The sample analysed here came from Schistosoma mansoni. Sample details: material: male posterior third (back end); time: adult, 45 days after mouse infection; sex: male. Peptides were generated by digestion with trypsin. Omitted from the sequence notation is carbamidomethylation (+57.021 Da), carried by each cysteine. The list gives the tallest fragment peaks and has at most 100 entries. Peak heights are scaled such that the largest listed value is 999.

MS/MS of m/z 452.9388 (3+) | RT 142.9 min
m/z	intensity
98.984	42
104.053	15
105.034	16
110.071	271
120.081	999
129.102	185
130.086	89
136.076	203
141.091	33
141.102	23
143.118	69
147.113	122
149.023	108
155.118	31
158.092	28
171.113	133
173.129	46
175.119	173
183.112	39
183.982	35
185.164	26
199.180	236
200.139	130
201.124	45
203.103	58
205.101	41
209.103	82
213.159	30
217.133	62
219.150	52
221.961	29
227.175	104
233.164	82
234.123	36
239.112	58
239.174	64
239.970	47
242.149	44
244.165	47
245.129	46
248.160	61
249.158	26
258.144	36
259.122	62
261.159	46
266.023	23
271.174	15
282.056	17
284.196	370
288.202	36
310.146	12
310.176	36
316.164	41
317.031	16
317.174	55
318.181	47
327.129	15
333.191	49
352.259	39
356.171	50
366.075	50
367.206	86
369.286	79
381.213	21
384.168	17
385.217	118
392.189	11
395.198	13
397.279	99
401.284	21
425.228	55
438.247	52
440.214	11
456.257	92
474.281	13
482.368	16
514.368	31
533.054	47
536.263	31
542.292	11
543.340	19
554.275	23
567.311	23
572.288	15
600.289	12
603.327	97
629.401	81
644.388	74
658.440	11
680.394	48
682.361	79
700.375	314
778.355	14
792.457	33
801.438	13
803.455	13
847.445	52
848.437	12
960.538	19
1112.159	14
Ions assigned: 110.071 = imm H; 120.081 = imm F; 129.102 = y(1)-18; 130.086 = y(1)-17; 143.118 = a(2); 147.113 = y(1); 171.113 = b(2); 199.180 = internal-LI-28; 209.103 = internal-AH; 217.133 = internal-FP-28; 227.175 = internal-LI; 233.164 = internal-LF-28; 239.112 = internal-HT; 245.129 = internal-FP; 248.160 = y(2); 261.159 = internal-LF; 284.196 = b(3); 316.164 = internal-PFA; 356.171 = internal-FAH; 367.206 = y(3)-18; 369.286 = a(4); 385.217 = y(3); 397.279 = b(4); 438.247 = y(4)-18; 456.257 = y(4); 554.275 = internal-PFAHT; 603.327 = y(5); 682.361 = y(6)-18; 700.375 = y(6); 847.445 = y(7); 960.538 = y(8)
Peptide candidates:
1. IGLILFPFAHTK [high, 99%]
Modified residues: none
Calculated monoisotopic mass: 1355.7965 Da
Matched intensity: 61%
Protein's organism: Schistosoma mansoni
Residues the ladder does not order: I1-G2